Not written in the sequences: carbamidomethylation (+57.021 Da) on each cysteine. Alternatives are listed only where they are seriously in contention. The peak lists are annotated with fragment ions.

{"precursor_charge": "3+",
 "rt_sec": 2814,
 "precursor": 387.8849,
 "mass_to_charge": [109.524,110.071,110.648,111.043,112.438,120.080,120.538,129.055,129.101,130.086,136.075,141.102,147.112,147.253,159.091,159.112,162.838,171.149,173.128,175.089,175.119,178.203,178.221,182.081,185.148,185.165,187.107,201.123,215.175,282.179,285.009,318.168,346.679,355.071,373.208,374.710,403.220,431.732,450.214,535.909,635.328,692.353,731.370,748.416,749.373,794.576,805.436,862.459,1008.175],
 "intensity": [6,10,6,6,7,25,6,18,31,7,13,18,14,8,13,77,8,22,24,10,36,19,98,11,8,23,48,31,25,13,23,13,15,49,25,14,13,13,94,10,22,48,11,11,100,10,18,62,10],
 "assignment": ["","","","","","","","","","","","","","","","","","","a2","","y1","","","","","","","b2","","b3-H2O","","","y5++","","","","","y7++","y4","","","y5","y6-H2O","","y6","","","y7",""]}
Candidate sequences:
- ISVLGK[+114.0429]GSMR (firm)
PTMs: a diglycine remnant of ubiquitin on K6 | Calculated monoisotopic mass: 1160.6336 Da | Precursor error: -0.6 ppm | Explained intensity: 37% | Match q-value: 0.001 | From protein: KH domain-containing, RNA-binding, signal transduction-associated protein 1 (KHDRBS1, Q07666) | Position in protein: 195-204 | Species: Homo sapiens

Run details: Derived from Homo sapiens. HEK293T lysates trypsin-digested; K-ε-GG ubiquitin remnant peptides enriched (PTMScan kit); EASY-nLC 1200 C18 120-min gradient; Orbitrap Fusion Lumos DDA, HCD 30%. The sample: strain: HEK293T; material: cells; genotype: mysterin RING finger mutant (H4014N) overexpression; extract: K-ε-GG ubiquitin remnant peptide enrichment. The protease here was trypsin. MS instrument: Orbitrap Fusion Lumos | fragmentation: HCD.